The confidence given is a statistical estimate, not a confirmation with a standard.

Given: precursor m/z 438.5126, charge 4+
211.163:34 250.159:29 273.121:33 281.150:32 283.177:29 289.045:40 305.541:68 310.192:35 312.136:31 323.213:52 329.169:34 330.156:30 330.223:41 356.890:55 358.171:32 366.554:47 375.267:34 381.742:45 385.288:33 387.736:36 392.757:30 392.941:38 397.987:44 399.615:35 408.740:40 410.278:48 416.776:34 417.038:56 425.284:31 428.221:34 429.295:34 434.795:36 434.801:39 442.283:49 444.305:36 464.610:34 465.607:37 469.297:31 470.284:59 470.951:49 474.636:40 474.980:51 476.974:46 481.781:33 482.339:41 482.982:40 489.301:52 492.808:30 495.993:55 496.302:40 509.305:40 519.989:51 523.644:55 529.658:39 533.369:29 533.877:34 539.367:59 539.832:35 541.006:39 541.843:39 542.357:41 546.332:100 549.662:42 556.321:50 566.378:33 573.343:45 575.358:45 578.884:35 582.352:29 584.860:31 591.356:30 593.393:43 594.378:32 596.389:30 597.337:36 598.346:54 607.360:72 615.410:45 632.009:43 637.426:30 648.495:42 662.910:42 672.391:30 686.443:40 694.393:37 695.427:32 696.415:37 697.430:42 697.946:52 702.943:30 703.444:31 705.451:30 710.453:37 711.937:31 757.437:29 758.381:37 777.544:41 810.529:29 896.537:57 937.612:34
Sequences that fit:
- NDKKKGPKVTVKVYF, 0.90
Modifications: none; Formula: C82H135N21O21; Calculated mass: 1750.0141 Da; Precursor mass error: +4.1 ppm; Explained intensity: 13%; Bonds covered: 6 of 14; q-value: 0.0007; Protein match: Peptidyl-prolyl cis-trans isomerase B (Ppib, P24369); Residues: 34-48; Protein's organism: Mus musculus; Residues the ladder does not order: D2-K3, K4-K8, V9-V11, Y14-F15
Fragment ions:
546.33  y14+++
896.54  b8
489.30  b9-H2O++
556.32  y4
697.43  y12++
597.34  b5-NH3
539.83  b10-H2O++
428.22  y3
358.17  b3
703.44  b13-H2O++ isotope
711.94  b13++
702.94  b13-H2O++

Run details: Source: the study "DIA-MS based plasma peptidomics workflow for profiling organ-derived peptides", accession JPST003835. Species: Mus musculus. Endogenous peptide extraction from mouse plasma (6 µL equivalent) and organs (400 µg equivalent); timsTOF HT LC-MS with DDA and DIA acquisition; some liver DDA runs compare precursor charge ranges 1-5 and 2-5. Experimental condition: material: liver; extract: endogenous peptide extract. The spectra come from peptides that were not subjected to protease digestion. Mass spectrometer: timsTOF HT.